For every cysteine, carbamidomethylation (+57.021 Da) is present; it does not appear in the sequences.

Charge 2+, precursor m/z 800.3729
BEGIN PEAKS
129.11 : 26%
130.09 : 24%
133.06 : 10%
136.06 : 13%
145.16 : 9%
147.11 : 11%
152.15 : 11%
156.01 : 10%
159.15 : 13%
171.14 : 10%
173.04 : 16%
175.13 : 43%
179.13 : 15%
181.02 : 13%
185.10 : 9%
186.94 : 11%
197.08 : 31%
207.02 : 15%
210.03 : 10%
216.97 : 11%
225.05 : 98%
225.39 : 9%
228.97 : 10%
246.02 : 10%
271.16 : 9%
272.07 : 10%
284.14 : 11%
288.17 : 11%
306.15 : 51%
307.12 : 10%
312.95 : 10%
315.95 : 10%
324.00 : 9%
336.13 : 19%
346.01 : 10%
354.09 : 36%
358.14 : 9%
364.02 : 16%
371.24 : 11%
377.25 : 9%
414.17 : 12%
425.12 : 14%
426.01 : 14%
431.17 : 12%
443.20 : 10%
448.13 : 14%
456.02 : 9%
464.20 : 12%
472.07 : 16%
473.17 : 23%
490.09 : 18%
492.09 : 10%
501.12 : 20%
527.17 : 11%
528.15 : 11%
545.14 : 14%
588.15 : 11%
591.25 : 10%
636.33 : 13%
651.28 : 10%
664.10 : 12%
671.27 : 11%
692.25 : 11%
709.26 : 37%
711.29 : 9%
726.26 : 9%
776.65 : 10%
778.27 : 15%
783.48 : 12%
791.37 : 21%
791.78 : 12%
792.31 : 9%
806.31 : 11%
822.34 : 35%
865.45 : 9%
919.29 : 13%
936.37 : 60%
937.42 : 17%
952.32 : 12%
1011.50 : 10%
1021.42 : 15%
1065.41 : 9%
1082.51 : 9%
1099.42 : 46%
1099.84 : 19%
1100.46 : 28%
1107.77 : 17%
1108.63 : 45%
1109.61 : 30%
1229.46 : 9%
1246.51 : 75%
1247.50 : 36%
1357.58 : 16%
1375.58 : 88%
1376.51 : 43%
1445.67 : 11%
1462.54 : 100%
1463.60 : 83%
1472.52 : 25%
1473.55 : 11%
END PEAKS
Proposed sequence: HSEFYNLFNCLR [0.99]
Modified residues: only the fixed ones | Calculated monoisotopic mass: 1598.7300 Da | Error: +0.8 ppm | Matched intensity: 54% | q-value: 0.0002 | Order not shown by the fragments: F8-N9
Fragment ions: 136.06 -> immonium Y | 175.13 -> y1 | 197.08 -> a2 | 207.02 -> b2-H2O | 225.05 -> b2 | 288.17 -> y2 | 336.13 -> b3-H2O | 354.09 -> b3 | 431.17 -> y3-NH3 | 448.13 -> y3 | 473.17 -> a4 | 501.12 -> b4 | 545.14 -> y4-NH3 | 664.10 -> b5 | 692.25 -> y5-NH3 | 709.26 -> y5 | 778.27 -> b6 | 791.37 -> precursor-H2O++ | 822.34 -> y6 | 936.37 -> y7 | 937.42 -> y7 iso1 | 1021.42 -> b8-NH3 | 1099.42 -> y8 | 1229.46 -> y9-NH3 | 1246.51 -> y9 | 1247.50 -> y9 iso1 | 1357.58 -> y10-H2O | 1375.58 -> y10 | 1376.51 -> y10 iso1 | 1462.54 -> y11 | 1463.60 -> y11 iso1

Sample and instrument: The proteins were cleaved with trypsin. Fragmentation technique: HCD. The fragment scans are low resolution (about ±0.5 m/z).